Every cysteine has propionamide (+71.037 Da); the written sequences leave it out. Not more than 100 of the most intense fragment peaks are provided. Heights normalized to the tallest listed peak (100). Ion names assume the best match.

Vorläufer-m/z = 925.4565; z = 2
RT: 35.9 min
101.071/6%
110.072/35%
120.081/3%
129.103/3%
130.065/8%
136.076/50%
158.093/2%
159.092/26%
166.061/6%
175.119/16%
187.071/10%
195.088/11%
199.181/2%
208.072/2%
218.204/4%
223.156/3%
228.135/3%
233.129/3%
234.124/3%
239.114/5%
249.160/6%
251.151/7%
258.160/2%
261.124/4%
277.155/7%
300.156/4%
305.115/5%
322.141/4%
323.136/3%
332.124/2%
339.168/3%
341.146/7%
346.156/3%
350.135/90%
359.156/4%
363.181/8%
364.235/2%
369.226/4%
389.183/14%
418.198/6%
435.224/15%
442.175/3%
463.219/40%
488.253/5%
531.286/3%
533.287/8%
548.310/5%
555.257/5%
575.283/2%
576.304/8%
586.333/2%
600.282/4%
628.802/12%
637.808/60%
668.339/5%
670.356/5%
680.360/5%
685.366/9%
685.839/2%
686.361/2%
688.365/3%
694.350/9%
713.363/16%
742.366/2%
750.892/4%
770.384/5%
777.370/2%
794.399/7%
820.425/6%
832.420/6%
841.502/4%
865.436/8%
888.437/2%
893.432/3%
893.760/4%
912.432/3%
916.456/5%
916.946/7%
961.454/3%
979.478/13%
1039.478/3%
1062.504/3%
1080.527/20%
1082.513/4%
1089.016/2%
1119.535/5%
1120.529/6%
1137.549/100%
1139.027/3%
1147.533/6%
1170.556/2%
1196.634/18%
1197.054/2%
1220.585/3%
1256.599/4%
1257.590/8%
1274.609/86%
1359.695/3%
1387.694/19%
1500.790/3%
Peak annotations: 175.119 [y(1)], 363.181 [y(3)], 533.287 [y(5)], 680.360 [y(6)], 794.399 [y(7)], 865.436 [y(8)], 979.478 [y(9)], 1080.527 [y(10)], 1137.549 [y(11)], 1274.609 [y(12)], 637.808 [y(12) 2+], 1387.694 [y(13)], 694.350 [y(13) 2+], 750.892 [y(14) 2+], 832.420 [y(15) 2+], 187.071 [b(2)], 350.135 [b(3)], 463.219 [b(4)], 576.304 [b(5)], 713.363 [b(6)], 770.384 [b(7)], 1170.556 [b(11)], 158.093 [y(1)-NH3], 346.156 [y(3)-NH3], 777.370 [y(7)-NH3], 1119.535 [y(11)-H2O], 1120.529 [y(11)-NH3], 1256.599 [y(12)-H2O], 1257.590 [y(12)-NH3], 628.802 [y(12)-H2O 2+], 685.839 [y(13)-NH3 2+], 888.437 [y(16)-NH3 2+], 332.124 [b(3)-H2O], 1039.478 [b(10)-NH3], 322.141 [a(3)], 435.224 [a(4)], 548.310 [a(5)], 685.366 [a(6)], 916.456 [precursor-H2O 2+], 916.946 [precursor-NH3 2+], 195.088 [int HG], 223.156 [int IH-CO], 228.135 [int GIG], 249.160 [int YL-CO], 251.151 [int IH], 277.155 [int YL], 364.235 [int LIH], 110.072 [Imm-H], 120.081 [Imm-F], 136.076 [Imm-Y]
ID: GEYLIHGTNANFGIGMR - secure
Monoisotopic mass: 1848.8941 Da; Precursor mass error: +2.3 ppm; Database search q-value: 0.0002; Precursor neutral mass: 1848.898 Da; Order not fixed by the main ion series: G1-E2, G13-I14, G15-M16
Apparently also in the isolation window: ETQMYPEEPVYLPPR/2 at m/z 924.95, with 359.156 [b(3)], 369.226 [y(3)], 1196.634 [y(10)], 1359.695 [y(11)]

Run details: Enzyme: trypsin. These spectra were measured on Q Exactive.